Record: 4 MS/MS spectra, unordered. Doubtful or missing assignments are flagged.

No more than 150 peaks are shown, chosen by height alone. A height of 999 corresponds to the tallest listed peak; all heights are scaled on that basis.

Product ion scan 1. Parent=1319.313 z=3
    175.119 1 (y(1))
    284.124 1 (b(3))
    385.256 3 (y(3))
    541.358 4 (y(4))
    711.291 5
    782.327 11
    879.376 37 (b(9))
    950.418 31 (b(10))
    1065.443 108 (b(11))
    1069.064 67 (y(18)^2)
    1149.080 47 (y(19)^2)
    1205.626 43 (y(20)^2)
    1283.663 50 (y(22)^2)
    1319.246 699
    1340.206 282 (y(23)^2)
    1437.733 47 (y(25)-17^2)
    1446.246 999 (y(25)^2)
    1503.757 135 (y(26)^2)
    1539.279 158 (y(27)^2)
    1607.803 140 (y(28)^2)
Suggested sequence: APDAGGC(cam)LHADPDLGVLC(cam)PTGC(cam)QLQEALLQQERPIR
Confidence: 90%
Mods: carbamidomethylation on C7, carbamidomethylation on C18 and carbamidomethylation on C22; Explained intensity: 75%; Bonds covered: 13 of 35; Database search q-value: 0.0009; Source protein: Fibrinogen beta chain (FGB, P02675); Measured neutral mass: 3954.917 Da

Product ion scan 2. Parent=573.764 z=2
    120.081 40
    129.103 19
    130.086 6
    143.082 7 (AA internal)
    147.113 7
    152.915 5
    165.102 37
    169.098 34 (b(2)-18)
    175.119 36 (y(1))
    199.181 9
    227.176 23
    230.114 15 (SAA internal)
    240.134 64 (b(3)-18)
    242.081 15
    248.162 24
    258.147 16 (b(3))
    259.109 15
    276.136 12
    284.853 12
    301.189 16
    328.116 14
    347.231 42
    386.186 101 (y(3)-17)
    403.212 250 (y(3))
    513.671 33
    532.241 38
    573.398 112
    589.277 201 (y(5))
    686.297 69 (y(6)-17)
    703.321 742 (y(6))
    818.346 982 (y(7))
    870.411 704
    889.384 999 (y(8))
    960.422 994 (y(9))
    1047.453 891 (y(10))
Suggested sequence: VSAADNGEPMR
Confidence: 99%
Mods: none; Explained intensity: 82%; Bonds covered: 8 of 10; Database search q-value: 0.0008; Source protein: Cartilage intermediate layer protein 1 (CILP, O75339); Measured neutral mass: 1145.513 Da

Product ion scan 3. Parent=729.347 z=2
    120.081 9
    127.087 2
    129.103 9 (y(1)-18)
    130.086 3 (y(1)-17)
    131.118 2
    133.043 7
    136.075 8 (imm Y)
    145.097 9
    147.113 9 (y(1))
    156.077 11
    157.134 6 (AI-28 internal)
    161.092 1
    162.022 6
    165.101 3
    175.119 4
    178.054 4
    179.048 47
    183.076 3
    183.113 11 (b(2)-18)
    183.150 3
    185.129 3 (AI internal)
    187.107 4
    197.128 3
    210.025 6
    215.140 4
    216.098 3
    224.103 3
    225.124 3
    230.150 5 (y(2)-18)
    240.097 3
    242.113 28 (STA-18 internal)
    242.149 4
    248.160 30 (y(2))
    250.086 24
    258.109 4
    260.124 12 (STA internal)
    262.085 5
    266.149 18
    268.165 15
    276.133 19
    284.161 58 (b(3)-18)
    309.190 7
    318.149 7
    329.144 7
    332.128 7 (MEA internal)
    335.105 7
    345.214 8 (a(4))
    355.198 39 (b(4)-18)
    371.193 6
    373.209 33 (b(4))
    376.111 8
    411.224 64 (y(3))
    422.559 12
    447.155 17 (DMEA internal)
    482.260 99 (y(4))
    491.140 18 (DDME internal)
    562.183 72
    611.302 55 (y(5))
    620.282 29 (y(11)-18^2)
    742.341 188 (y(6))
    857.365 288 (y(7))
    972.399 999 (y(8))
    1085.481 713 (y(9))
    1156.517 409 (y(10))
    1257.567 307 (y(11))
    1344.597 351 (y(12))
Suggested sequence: ISTAIDDMEAYTK
Confidence: 99%
Mods: none; Explained intensity: 91%; Bonds covered: 12 of 12; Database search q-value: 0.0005; Source protein: Deoxynucleoside triphosphate triphosphohydrolase SAMHD1 (SAMHD1, Q9Y3Z3); Measured neutral mass: 1456.679 Da

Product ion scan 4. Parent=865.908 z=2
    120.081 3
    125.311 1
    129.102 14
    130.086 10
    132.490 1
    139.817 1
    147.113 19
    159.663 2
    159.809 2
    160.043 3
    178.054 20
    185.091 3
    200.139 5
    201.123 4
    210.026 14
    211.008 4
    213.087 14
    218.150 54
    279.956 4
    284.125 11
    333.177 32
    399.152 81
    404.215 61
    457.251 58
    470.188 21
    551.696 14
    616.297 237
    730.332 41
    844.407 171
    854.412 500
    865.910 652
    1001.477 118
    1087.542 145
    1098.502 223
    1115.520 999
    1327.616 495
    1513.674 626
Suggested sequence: no reliable match
Measured neutral mass: 1729.801 Da

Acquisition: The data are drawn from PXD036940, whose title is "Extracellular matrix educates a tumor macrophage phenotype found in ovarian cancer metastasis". organism=Homo sapiens. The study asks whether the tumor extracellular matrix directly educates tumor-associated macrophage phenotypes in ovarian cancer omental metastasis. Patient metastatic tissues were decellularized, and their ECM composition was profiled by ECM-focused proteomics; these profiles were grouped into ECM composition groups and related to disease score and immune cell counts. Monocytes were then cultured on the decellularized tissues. Decellularized tissue sections; ECM enriched, solubilized in 8 M urea, reduced, alkylated, Lys-C and trypsin digested; label-free nanoUPLC-MS/MS (Orbitrap), Mascot search. The peptides result from digestion with trypsin. Recorded on Q Exactive.